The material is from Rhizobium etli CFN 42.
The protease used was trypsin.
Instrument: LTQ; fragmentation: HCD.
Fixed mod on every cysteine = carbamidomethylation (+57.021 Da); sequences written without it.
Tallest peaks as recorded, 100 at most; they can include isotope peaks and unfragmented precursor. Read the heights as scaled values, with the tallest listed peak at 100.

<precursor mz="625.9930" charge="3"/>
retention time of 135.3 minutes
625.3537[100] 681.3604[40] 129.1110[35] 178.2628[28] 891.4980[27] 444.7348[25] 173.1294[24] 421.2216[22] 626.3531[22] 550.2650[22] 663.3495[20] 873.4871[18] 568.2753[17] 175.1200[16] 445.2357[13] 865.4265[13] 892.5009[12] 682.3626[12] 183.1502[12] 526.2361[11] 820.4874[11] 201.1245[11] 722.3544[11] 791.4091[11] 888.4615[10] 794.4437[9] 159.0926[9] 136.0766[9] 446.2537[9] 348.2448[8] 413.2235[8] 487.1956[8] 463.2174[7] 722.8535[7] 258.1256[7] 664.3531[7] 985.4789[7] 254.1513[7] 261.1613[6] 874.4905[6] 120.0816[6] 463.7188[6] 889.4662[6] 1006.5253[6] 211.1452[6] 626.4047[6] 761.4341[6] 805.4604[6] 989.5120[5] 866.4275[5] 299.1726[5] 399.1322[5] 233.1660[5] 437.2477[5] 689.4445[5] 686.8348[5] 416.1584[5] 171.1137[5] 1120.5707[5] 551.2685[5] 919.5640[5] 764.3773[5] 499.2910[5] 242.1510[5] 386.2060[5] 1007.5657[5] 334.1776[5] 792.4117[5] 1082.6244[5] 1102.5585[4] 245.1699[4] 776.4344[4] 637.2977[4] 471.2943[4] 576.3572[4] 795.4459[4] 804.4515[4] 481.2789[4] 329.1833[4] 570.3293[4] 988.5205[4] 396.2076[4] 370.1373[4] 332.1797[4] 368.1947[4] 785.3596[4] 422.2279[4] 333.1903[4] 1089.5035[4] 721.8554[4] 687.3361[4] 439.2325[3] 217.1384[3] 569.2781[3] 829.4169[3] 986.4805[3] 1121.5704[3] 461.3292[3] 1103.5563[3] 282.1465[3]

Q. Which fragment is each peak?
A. imm(Y) (136.0766); imm(W) (159.0926); int GL (171.1137); a2 (173.1294); y1 (175.1200); int PI-CO (183.1502); b2 (201.1245); int PI (211.1452); int LQ (242.1510); int AW (258.1256); int LQG (299.1726); b3 (329.1833); y5-H2O(2+) (332.1797); b4-H2O (368.1947); b4 (386.2060); int WND (416.1584); y3-H2O (421.2216); y3-H2O M+1 (422.2279); y7-H2O(2+) (437.2477); y3 (439.2325); y7(2+) (446.2537); a5 (471.2943); b5-H2O (481.2789); int AWND (487.1956); b5 (499.2910); y4-H2O (550.2650); y4-H2O M+1 (551.2685); y4 (568.2753); y4 M+1 (569.2781); b6 (570.3293); y5-H2O (663.3495); y5-H2O M+1 (664.3531); y5 (681.3604); y5 M+1 (682.3626); y6-H2O (776.4344); y6 (794.4437); y6 M+1 (795.4459); y14-H2O(2+) (829.4169); y7-H2O (873.4871); y7-H2O M+1 (874.4905); y7 (891.4980); y7 M+1 (892.5009); b9 (985.4789); b9 M+1 (986.4805); y8-H2O (988.5205); y8 (1006.5253); y9-H2O (1102.5585); y9-H2O M+1 (1103.5563); y9 (1120.5707); y9 M+1 (1121.5704)

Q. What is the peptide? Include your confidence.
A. SLQGLAWNDPIIETYR
Estimated probability: 0.99